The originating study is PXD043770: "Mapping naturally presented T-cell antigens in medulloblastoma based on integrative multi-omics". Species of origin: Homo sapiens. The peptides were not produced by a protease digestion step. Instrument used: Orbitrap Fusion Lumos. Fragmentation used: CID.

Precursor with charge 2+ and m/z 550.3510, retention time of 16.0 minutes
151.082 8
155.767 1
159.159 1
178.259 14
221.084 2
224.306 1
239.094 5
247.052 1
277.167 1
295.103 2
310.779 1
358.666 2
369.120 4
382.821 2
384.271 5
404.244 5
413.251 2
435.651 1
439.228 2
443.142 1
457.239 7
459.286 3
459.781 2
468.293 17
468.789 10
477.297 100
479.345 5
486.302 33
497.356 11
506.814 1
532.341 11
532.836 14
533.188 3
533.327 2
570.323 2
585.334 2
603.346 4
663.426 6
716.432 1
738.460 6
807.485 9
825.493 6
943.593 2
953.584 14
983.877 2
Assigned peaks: {"y6+": 603.346, "y7+": 716.432, "y9+": 943.593, "b3+": 384.271, "b4+": 497.356, "b7+": 738.460, "b8+": 825.493, "b8++": 413.251, "b9+": 953.584, "b9++": 477.297, "y6-H2O+": 585.334, "b4-H2O+": 479.345, "b6-H2O+": 663.426, "b8-H2O+": 807.485, "b8-H2O++": 404.244, "b9-H2O++": 468.293, "b9-NH3++": 468.789, "internal PSGSK": 457.239}
Best match: RVKLPSGSKK [0.99]
Elemental formula: C48H90N16O13 | Theoretical neutral mass: 1098.6873 Da | Mass error: +0.1 ppm | Matched intensity: 63% | Protein: Large ribosomal subunit protein uL2 (RPL8, P62917) | Protein positions: 147-156 | Neutral mass: 1098.687 Da | Order taken from the database: V2-K3, P5-G7